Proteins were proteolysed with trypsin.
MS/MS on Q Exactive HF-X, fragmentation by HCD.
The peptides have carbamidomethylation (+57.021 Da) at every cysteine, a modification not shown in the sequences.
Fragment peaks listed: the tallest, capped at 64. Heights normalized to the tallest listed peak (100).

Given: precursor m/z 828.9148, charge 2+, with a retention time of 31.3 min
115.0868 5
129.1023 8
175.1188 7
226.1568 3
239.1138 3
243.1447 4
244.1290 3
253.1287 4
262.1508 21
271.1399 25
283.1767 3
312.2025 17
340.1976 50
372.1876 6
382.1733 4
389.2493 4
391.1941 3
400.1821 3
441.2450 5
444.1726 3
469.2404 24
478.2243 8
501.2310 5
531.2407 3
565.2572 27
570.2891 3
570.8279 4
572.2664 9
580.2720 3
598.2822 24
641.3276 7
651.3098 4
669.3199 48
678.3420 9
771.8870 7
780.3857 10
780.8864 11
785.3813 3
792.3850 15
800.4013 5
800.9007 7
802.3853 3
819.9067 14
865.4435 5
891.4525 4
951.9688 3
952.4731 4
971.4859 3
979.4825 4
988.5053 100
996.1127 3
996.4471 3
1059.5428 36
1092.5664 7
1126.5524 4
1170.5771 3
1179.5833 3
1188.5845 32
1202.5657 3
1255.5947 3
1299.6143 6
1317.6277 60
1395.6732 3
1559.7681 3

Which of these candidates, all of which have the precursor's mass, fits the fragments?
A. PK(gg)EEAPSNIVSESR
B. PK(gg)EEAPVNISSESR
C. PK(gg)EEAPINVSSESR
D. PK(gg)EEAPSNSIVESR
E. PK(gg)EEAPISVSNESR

Answer: B
Count the b and y ions that match: 17 for A, 22 for B, 19 for C, 15 for D and 15 for E.

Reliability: confident, 99%
Fragment ions: y1 at 175.12, y2 at 262.15, y3 at 391.19, y4 at 478.22, y5 at 565.26, y6 at 678.34, y7 at 792.39, y8 at 891.45, y9 at 988.51, y10 at 1059.54, y11 at 1188.58, y12 at 1317.63, y13 at 1559.77, y13 2+ at 780.39, b2 at 340.20, b3 at 469.24, b4 at 598.28, b5 at 669.32, b7 at 865.44, b8 at 979.48, b9 at 1092.57, b12 at 1395.67, y9-NH3 at 971.49, y11-H2O at 1170.58, y12-H2O at 1299.61, b4-H2O at 580.27, b5-H2O at 651.31, a2 at 312.20, a3 at 441.25, a4 at 570.29, a5 at 641.33, precursor-H2O 2+ at 819.91, internal K(gg)E at 372.19, internal K(gg)EE at 501.23, internal K(gg)EEA at 572.27, y13 2+ iso1 at 780.89